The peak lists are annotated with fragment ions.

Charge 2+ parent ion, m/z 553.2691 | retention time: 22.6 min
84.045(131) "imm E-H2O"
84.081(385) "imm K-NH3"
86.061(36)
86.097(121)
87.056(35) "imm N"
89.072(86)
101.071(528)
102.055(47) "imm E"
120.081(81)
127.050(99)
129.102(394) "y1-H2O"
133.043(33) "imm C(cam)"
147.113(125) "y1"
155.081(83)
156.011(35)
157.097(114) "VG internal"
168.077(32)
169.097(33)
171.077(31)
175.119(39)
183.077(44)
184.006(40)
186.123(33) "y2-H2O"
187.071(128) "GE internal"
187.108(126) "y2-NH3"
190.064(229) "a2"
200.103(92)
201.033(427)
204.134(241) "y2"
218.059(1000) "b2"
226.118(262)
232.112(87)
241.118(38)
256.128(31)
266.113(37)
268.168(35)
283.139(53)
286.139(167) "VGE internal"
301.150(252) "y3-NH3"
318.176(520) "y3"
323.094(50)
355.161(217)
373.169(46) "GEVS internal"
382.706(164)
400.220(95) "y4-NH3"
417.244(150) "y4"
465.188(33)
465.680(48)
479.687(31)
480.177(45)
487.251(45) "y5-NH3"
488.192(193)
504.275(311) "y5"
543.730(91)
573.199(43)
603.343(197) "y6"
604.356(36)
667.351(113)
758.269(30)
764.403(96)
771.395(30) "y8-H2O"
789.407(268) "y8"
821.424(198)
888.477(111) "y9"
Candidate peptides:
1. GC[Carbamidomethyl]VGEVSVNGK	near certain, 99%
Modified residues: carbamidomethylation on C2
Chemical formula: C44H76N14O17S
Monoisotopic mass: 1104.5234 Da
Precursor mass error: +0.3 ppm
Intensity explained: 58%
Bonds covered: 8 of 10

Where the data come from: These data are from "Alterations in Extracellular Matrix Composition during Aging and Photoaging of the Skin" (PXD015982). Sample organism: Homo sapiens. Cryo-milled skin was extracted step-wise into a cellular fraction (NaCl/CHAPS), a soluble ECM fraction (chaotrope) and an insoluble ECM fraction (CNBr digest). Each fraction was digested by FASP with trypsin and analysed by nanoLC C18 120-min gradient on an LTQ Orbitrap Velos with top-20 CID. Conditions of this sample: material: skin, forearm (sun-exposed). Digestion was done with trypsin. Measurements were performed with LTQ Orbitrap Velos as the instrument.